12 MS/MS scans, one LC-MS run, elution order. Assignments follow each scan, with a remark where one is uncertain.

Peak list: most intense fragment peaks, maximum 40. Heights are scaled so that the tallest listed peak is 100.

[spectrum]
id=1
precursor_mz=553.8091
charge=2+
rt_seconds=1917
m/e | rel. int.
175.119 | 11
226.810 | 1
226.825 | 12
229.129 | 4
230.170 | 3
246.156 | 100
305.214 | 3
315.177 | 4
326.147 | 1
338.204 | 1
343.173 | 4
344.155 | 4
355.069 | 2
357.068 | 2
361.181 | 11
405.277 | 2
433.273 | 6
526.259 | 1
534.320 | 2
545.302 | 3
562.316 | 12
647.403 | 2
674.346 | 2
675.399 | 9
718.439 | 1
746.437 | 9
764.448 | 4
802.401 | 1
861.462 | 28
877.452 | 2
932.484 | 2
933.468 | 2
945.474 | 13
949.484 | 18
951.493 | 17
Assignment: (+304.21)-QELAN(+0.98)AR 0.99
Explained intensity: 71%; Measured neutral mass: 1105.604 Da
What each peak is: y1 at 175.119 | y2-NH3 at 229.129 | y2 at 246.156 | tag ion at 305.214 | y3-H2O at 343.173 | y3-NH3 at 344.155 | y3 at 361.181 | a1 at 405.277 | b1 at 433.273 | a2 at 534.320 | y5 at 545.302 | b2 at 562.316 | a3 at 647.403 | y6 at 674.346 | b3 at 675.399 | a4 at 718.439 | b4 at 746.437 | b5 at 861.462

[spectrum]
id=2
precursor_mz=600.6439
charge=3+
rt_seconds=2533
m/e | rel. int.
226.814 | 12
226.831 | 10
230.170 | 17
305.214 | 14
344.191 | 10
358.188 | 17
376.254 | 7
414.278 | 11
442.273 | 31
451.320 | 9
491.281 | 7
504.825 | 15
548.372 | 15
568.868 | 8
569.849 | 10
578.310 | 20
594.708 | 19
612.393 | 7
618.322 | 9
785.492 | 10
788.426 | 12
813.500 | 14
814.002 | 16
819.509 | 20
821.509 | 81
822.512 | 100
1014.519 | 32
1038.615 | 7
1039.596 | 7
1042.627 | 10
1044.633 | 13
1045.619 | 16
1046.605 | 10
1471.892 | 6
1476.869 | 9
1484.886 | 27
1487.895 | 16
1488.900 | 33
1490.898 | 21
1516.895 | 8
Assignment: (+304.21)-AN(+0.98)SHAPEAVVEGASR 0.80; or something else 0.20
Measured neutral mass: 1798.910 Da
What each peak is: tag ion at 305.214 | b4^2+ at 358.188 | b1 at 376.254 | b2 at 491.281 | b3 at 578.310 | y6 at 618.322 | y8 at 788.426 | y10 at 1014.519

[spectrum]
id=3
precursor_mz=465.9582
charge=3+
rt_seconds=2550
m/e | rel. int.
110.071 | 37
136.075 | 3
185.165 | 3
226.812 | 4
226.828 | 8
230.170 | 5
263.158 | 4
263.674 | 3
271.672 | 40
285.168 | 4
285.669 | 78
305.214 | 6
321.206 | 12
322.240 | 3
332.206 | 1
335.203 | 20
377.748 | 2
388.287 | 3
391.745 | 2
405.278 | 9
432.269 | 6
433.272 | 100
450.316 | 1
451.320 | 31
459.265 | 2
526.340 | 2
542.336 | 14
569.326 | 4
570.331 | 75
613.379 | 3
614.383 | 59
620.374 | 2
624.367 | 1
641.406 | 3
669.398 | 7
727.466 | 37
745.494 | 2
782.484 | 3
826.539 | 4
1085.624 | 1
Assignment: unidentified
Measured neutral mass: 1394.853 Da

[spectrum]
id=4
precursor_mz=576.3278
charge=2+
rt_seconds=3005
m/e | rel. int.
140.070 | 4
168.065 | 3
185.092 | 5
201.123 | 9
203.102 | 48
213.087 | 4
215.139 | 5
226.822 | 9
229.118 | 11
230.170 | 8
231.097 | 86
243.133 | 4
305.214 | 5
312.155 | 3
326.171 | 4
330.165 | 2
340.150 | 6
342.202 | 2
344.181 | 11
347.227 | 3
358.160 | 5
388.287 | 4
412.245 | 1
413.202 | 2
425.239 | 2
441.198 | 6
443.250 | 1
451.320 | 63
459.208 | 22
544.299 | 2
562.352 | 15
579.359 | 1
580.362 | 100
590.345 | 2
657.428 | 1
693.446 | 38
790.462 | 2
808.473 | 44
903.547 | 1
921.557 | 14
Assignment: TELDIEK(+304.21) 0.99
Explained intensity: 91%; Measured neutral mass: 1150.641 Da
What each peak is: int. LD-CO at 201.123 | a2 at 203.102 | b2-H2O at 213.087 | int. EL-CO at 215.139 | int. LD at 229.118 | b2 at 231.097 | int. EL at 243.133 | tag ion at 305.214 | b3-H2O at 326.171 | int. ELD-H2O at 340.150 | int. LDI at 342.202 | b3 at 344.181 | int. ELD at 358.160 | b4-H2O at 441.198 | y1 at 451.320 | b4 at 459.208 | y2-H2O at 562.352 | y2 at 580.362 | y3 at 693.446 | y4-H2O at 790.462 | y4 at 808.473 | y5-H2O at 903.547 | y5 at 921.557

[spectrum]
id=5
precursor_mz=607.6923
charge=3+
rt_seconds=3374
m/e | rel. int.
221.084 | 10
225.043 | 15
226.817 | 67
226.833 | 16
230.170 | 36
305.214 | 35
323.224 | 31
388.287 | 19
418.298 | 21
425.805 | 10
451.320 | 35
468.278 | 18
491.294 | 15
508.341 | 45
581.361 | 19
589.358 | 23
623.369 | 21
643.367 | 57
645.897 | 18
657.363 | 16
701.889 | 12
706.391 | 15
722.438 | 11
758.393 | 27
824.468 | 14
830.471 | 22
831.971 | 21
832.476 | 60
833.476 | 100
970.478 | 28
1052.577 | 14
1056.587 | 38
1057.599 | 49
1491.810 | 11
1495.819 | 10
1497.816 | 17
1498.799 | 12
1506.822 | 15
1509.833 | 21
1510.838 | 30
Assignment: (+304.21)-IK(+304.21)PDDIHFAR picked at isotope +1 0.95
Explained intensity: 22%; Measured neutral mass: 1820.055 Da (M+1 peak)
What each peak is: tag ion at 305.214 | b1 at 418.298 | b2^2+ at 425.805 | b5^2+ at 589.358 | y5 at 643.367 | b6^2+ at 645.897 | y9^2+ at 701.889 | y6 at 758.393 | y8 at 970.478

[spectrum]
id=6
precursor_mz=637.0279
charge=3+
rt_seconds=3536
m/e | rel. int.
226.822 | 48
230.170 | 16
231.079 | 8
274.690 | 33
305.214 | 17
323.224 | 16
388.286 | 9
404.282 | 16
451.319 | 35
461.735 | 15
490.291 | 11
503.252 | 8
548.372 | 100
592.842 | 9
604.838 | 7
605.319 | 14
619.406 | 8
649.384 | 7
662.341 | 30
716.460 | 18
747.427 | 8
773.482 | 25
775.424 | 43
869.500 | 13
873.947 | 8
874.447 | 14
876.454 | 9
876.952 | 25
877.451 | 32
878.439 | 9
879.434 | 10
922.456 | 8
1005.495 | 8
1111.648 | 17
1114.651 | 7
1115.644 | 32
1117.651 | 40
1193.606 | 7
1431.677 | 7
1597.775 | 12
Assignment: (+304.21)-ANN(+0.98)GLM(+15.99)TLGPAPK(+304.21) 0.98
Explained intensity: 48%; Measured neutral mass: 1908.062 Da
What each peak is: y2^2+ at 274.690 | tag ion at 305.214 | y1 at 451.319 | b2 at 490.291 | y2 at 548.372 | b3 at 605.319 | y3 at 619.406 | b4 at 662.341 | y4 at 716.460 | a5 at 747.427 | y5 at 773.482 | b5 at 775.424 | b6 at 922.456 | b7-H2O at 1005.495 | b9 at 1193.606

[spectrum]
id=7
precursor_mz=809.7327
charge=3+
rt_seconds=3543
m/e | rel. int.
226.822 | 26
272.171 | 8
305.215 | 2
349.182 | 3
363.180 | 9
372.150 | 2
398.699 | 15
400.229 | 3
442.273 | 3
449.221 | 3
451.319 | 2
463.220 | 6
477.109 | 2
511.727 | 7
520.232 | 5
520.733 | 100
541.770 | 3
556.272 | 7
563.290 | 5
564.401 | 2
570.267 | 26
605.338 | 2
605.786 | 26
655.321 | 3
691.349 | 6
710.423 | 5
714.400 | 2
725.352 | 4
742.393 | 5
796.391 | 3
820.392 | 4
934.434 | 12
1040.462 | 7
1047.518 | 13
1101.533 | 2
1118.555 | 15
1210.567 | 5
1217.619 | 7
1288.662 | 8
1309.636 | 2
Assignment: (+304.21)-HD(-18.01)GEAEDVAVALNEQYQPR 0.60; or (+304.21)-HDGE(-18.01)AEDVAVALNEQYQPR 0.25
Measured neutral mass: 2426.176 Da
What each peak is (best match): y2 at 272.171 | tag ion at 305.215 | b4^2+ at 363.180 | int. NEQ at 372.150 | b5^2+ at 398.699 | y3 at 400.229 | b1 at 442.273 | b6^2+ at 463.220 | b7-H2O^2+ at 511.727 | b7^2+ at 520.733 | y4 at 563.290 | b8^2+ at 570.267 | b9^2+ at 605.786 | b10^2+ at 655.321 | y5 at 691.349 | b4 at 725.352 | b5 at 796.391 | y6 at 820.392 | y7 at 934.434 | b7 at 1040.462 | y8 at 1047.518 | y9-NH3 at 1101.533 | y9 at 1118.555 | b9 at 1210.567 | y10 at 1217.619 | y11 at 1288.662 | b10 at 1309.636

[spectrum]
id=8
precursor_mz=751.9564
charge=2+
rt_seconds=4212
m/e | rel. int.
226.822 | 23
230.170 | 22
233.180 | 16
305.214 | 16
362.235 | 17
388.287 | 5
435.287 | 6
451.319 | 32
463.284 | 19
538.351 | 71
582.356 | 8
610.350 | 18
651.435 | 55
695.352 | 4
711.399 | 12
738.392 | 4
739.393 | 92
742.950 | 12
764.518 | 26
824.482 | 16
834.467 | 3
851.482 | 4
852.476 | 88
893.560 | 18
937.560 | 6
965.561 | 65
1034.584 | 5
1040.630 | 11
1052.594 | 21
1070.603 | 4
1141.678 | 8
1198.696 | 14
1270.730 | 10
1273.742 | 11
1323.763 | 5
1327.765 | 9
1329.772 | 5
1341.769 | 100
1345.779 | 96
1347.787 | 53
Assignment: (+304.21)-GTFEIISK(+304.21) 0.50; or (+304.21)-GTFELISK(+304.21) 0.50
Measured neutral mass: 1501.898 Da
What each peak is (best match): tag ion at 305.214 | b1 at 362.235 | a2 at 435.287 | y1 at 451.319 | b2 at 463.284 | y2 at 538.351 | a3 at 582.356 | b3 at 610.350 | y3 at 651.435 | a4 at 711.399 | b4 at 739.393 | precursor-H2O^2+ at 742.950 | y4 at 764.518 | a5 at 824.482 | b5-H2O at 834.467 | b5 at 852.476 | y5 at 893.560 | a6 at 937.560 | b6 at 965.561 | b7-H2O at 1034.584 | y6 at 1040.630 | b7 at 1052.594 | y7 at 1141.678

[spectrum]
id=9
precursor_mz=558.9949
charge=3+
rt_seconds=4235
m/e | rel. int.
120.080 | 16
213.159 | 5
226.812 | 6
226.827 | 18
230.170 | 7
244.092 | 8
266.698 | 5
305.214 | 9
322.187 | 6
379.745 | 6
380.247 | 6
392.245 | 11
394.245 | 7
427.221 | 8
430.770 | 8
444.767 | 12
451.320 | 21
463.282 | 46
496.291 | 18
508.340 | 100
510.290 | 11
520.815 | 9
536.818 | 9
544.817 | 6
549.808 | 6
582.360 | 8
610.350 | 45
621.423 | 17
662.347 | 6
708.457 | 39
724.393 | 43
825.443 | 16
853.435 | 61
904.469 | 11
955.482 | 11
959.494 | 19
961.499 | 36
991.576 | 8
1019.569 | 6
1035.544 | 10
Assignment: (+304.21)-SAFNEISLGK(+304.21) picked at isotope +1 0.99
Explained intensity: 64%; Measured neutral mass: 1673.963 Da (M+1 peak)
What each peak is: imm F at 120.080 | int. NE at 244.092 | tag ion at 305.214 | b1 at 392.245 | y1 at 451.320 | b2 at 463.282 | y2 at 508.340 | a3 at 582.360 | b3 at 610.350 | y3 at 621.423 | y4 at 708.457 | b4 at 724.393 | a5 at 825.443 | b5 at 853.435 | b7-H2O at 1035.544

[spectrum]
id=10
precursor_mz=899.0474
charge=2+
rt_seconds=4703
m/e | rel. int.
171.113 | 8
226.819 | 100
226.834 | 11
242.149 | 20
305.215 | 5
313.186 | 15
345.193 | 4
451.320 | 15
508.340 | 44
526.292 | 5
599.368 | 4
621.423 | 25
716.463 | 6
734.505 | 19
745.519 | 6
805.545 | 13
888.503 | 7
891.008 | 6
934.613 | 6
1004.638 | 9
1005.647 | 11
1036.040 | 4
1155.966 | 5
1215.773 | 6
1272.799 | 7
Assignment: AVAAVNGPIAQALIGK(+304.21) 0.50; or AVAAVNGPIAQAILGK(+304.21) 0.50
Measured neutral mass: 1796.080 Da
What each peak is (best match): b2 at 171.113 | b3 at 242.149 | tag ion at 305.215 | b4 at 313.186 | y1 at 451.320 | y2 at 508.340 | b6 at 526.292 | y3 at 621.423 | y4 at 734.505 | y5 at 805.545 | y7 at 1004.638 | y7 iso1 at 1005.647

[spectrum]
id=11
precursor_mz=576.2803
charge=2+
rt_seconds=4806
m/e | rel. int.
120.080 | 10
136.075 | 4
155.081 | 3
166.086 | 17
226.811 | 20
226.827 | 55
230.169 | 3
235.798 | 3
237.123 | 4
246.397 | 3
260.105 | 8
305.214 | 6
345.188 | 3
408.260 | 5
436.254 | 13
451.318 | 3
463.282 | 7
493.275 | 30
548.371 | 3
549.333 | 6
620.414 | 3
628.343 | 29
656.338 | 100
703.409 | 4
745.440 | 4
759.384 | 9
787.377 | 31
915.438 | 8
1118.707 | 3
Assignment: (+304.21)-MGYMQAF 0.99
Explained intensity: 69%; Measured neutral mass: 1150.546 Da
What each peak is: imm F at 120.080 | imm Y at 136.075 | y1 at 166.086 | y2 at 237.123 | int. MQ at 260.105 | tag ion at 305.214 | a1 at 408.260 | b1 at 436.254 | b2 at 493.275 | a3 at 628.343 | b3 at 656.338 | a4 at 759.384 | b4 at 787.377 | b5 at 915.438

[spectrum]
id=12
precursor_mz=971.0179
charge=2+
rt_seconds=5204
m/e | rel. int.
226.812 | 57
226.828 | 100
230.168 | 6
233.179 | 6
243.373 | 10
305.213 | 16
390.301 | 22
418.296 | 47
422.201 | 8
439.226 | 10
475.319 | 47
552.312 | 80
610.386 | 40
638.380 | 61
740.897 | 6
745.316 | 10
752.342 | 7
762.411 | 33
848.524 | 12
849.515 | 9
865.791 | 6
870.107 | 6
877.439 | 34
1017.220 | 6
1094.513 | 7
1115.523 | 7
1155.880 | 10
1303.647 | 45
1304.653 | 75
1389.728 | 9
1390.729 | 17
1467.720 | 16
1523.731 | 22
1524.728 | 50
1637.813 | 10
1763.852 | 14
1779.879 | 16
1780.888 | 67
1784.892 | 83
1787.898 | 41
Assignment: (+304.21)-LGYPITDDLD(-18.01)IYTR 0.85; or something else 0.15
Explained intensity: 43%; Measured neutral mass: 1940.021 Da
What each peak is: tag ion at 305.213 | a1 at 390.301 | b1 at 418.296 | y3-NH3 at 422.201 | y3 at 439.226 | b2 at 475.319 | y4 at 552.312 | a3 at 610.386 | b3 at 638.380 | y6 at 762.411 | b5 at 848.524 | y7 at 877.439 | y11 at 1303.647 | b10 at 1389.728 | y13 at 1523.731

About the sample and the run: Proteolytic enzyme: trypsin. The data come from Orbitrap Fusion Lumos.